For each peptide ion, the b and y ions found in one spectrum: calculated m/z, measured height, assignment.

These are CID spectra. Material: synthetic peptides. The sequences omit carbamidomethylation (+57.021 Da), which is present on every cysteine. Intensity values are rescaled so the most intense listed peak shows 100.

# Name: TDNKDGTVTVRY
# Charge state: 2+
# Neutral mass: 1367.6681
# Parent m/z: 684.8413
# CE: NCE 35
m/z (Th),RA [%],Ion
217.0819,2,b2+
331.1248,3,b3+
338.1823,11,y2+
437.2507,6,y3+
455.7351,1,y8++
459.2198,5,b4+
519.7825,12,y9++
538.2984,27,y4+
574.2467,21,b5+
576.8040,100,y10++
594.3044,25,b11++
631.2682,2,b6+
634.3175,6,y11++
637.3668,16,y5+
732.3159,2,b7+
738.4145,7,y6+
795.4359,53,y7+
831.3843,5,b8+
910.4629,63,y8+
932.4319,2,b9+
1031.5004,4,b10+
1038.5579,6,y9+
1152.6007,2,y10+

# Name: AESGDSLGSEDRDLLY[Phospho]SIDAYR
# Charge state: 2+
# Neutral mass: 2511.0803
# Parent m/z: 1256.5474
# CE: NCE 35
m/z (Th),RA [%],Ion
409.2194,77,y3+
524.2463,15,y4+
637.3304,9,y5+
660.2835,4,b7+
717.3050,3,b8+
724.3624,32,y6+
732.8478,12,y11++
773.3550,4,b15++
790.3613,6,y12++
804.3370,2,b9+
898.3986,7,y14++
926.9093,23,y15++
933.3796,2,b10+
967.3921,21,y7+
983.4513,8,y16++
1026.9673,100,y17++
1048.4065,12,b11+
1052.4414,6,b19++
1080.4762,22,y8+
1087.9600,1,b20++
1156.5076,92,y20++
1169.4916,5,b21++
1193.5602,77,y9+
1204.5077,14,b12+
1221.0288,5,y21++
1308.5872,11,y10+
1319.5345,55,b13+
1432.6187,8,b14+
1464.6882,41,y11+
1545.7028,13,b15+
1579.7152,9,y12+
1708.7578,1,y13+
1788.7324,8,b16+
1795.7898,4,y14+
1852.8113,3,y15+
1875.7644,1,b17+
1988.8485,6,b18+

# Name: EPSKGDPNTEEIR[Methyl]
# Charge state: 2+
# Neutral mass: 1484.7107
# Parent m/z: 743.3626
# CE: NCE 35
m/z (Th),RA [%],Ion
302.2187,27,y2+
314.1347,2,b3+
388.2009,5,y6++
413.1905,2,b8++
431.2613,11,y3+
442.2296,3,b4+
463.7143,2,b9++
494.2407,1,y8++
499.2511,2,b5+
560.3038,4,y4+
586.7990,92,y10++
592.7570,1,b11++
614.2780,27,b6+
630.3149,29,y11++
649.2990,6,b12++
661.3515,9,y5+
678.8413,83,y12++
711.3308,32,b7+
825.3737,4,b8+
872.4472,100,y7+
987.4742,11,y8+
1044.4956,35,y9+
1055.4640,3,b10+
1184.5066,4,b11+
1259.6227,3,y11+

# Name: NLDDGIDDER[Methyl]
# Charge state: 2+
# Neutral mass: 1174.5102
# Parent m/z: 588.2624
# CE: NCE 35
m/z (Th),RA [%],Ion
189.1346,3,y1+
228.1343,20,b2+
318.1772,9,y2+
343.1612,7,b3+
433.2041,7,y3+
458.1881,9,b4+
474.6989,5,y8++
515.2096,4,b5+
531.2409,11,y9++
548.2311,38,y4+
628.2937,15,b6+
661.3151,6,y5+
718.3366,23,y6+
743.3206,4,b7+
833.3635,29,y7+
858.3476,8,b8+
948.3905,100,y8+
987.3901,5,b9+

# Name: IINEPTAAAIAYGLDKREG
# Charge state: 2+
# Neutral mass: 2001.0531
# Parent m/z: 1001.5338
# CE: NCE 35
m/z (Th),RA [%],Ion
341.2183,7,b3+
361.1830,5,y3+
470.2609,8,b4+
489.2780,85,y4+
561.3011,2,y10++
567.3137,7,b5+
596.8196,3,y11++
604.3049,14,y5+
668.3614,6,b6+
717.3890,7,y6+
718.3806,4,y14++
739.3985,7,b7+
766.9070,100,y15++
774.4105,51,y7+
810.4356,11,b8+
821.4460,2,b16++
831.4283,23,y16++
881.4727,21,b9+
888.4498,91,y17++
899.4965,10,b17++
937.4738,59,y8+
944.9918,21,y18++
964.0178,22,b18++
1008.5109,71,y9+
1065.5939,10,b11+
1121.5950,47,y10+
1192.6321,62,y11+
1228.6572,10,b12+
1263.6692,50,y12+
1285.6787,3,b13+
1334.7063,17,y13+
1398.7627,17,b14+
1435.7540,10,y14+
1513.7897,12,b15+
1532.8068,88,y15+
1641.8846,1,b16+
1661.8494,5,y16+
1775.8922,7,y17+

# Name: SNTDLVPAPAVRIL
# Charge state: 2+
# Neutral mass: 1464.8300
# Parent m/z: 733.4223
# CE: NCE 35
m/z (Th),RA [%],Ion
401.2871,3,y3+
418.1569,2,b4+
500.3555,2,y4+
531.2409,4,b5+
611.3329,1,b12++
630.3093,39,b6+
632.8848,2,y12++
667.8750,5,b13++
668.4454,13,y6+
689.9062,2,y13++
798.3992,6,b8+
836.5353,100,y8+
935.6036,9,y9+
1048.6877,2,y10+
1065.5575,3,b11+

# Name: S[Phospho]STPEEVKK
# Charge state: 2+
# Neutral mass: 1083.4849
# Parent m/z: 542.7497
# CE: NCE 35
m/z (Th),RA [%],Ion
252.1630,3,y4++
255.0377,10,b2+
275.2078,11,y2+
356.0854,18,b3+
365.2107,19,y6++
374.2762,20,y3+
415.7346,37,y7++
453.1381,59,b4+
459.2505,46,y8++
469.6970,30,b8++
503.3188,45,y4+
632.3614,6,y5+
711.2233,17,b6+
729.4141,100,y6+
810.2917,4,b7+
830.4618,9,y7+
938.3867,4,b8+

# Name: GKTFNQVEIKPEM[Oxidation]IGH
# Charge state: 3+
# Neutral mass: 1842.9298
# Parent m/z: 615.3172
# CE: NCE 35
m/z (Th),RA [%],Ion
186.1237,8,b2+
213.0982,4,y2+
287.1714,3,b3+
301.6338,1,y5++
326.1823,3,y3+
350.1602,6,y6++
414.2076,8,y7++
434.2398,3,b4+
452.7298,1,b8++
470.7497,13,y8++
473.2177,4,y4+
509.2718,3,b9++
535.2710,3,y9++
548.2827,5,b5+
573.3193,8,b10++
584.8052,10,y10++
602.2603,13,y5+
648.8345,3,y11++
676.3413,4,b6+
686.3670,4,b12++
699.3130,51,y6+
705.8559,14,y12++
759.8847,3,b13++
775.4097,5,b7+
779.3901,40,y13++
816.4267,8,b14++
827.4080,10,y7+
829.9140,100,y14++
844.9374,23,b15++
904.4523,14,b8+
940.4921,4,y8+
1017.5364,17,b9+
1069.5347,5,y9+
1145.6313,1,b10+
1168.6030,1,y10+